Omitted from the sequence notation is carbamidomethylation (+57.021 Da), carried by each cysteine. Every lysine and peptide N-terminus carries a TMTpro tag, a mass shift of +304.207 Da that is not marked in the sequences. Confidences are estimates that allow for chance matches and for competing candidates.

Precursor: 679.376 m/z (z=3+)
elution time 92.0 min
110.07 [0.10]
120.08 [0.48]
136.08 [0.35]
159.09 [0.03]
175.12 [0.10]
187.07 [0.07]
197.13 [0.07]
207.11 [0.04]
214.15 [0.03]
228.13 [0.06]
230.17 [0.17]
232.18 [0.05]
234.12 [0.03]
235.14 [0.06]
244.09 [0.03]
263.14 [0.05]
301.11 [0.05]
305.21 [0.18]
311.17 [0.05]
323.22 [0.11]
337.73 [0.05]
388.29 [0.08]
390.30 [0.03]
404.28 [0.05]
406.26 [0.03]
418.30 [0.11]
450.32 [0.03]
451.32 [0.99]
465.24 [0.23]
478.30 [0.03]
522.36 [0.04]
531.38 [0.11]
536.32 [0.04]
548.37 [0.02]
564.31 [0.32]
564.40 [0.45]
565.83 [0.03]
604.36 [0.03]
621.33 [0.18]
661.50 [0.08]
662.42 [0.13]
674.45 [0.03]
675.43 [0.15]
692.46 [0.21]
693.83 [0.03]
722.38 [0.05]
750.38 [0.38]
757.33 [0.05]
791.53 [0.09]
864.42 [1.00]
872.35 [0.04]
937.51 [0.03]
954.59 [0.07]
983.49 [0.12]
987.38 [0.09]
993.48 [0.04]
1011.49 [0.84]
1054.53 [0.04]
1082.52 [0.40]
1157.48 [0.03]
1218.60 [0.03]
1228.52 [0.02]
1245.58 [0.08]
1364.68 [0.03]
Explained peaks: 120.08 = Imm-F, 136.08 = Imm-Y, 187.07 = GE internal, 228.13 = VQ internal, 235.14 = YV-CO internal, 244.09 = EN internal, 263.14 = YV internal, 301.11 = GEN internal, 305.21 = tag ion, 451.32 = y1, 465.24 = b1, 536.32 = a2, 564.31 = b2, 564.40 = y2, 621.33 = b3, 674.45 = y3-H2O, 675.43 = y3-NH3, 692.46 = y3, 722.38 = a4, 750.38 = b4, 791.53 = y4, 864.42 = b5, 954.59 = y5, 983.49 = a6, 993.48 = b6-H2O, 1011.49 = b6, 1054.53 = a7, 1082.52 = b7, 1245.58 = b8
Assignment: CVGENFAYVQIK
Estimated probability: 99%
Molecular formula: C80[13C]14H148N18[15N]4O25S; Share of listed intensity explained: 78%; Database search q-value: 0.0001; Neutral mass: 2035.106 Da; Residues whose order the peaks leave open: none

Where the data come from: In terms of species, the sample is from Mus musculus. Conditions of this sample: material: chondrocytes; extract: total protein (unenriched); fraction: 10. The peptides come from proteins digested with trypsin. Spectra were acquired on Orbitrap Fusion Lumos.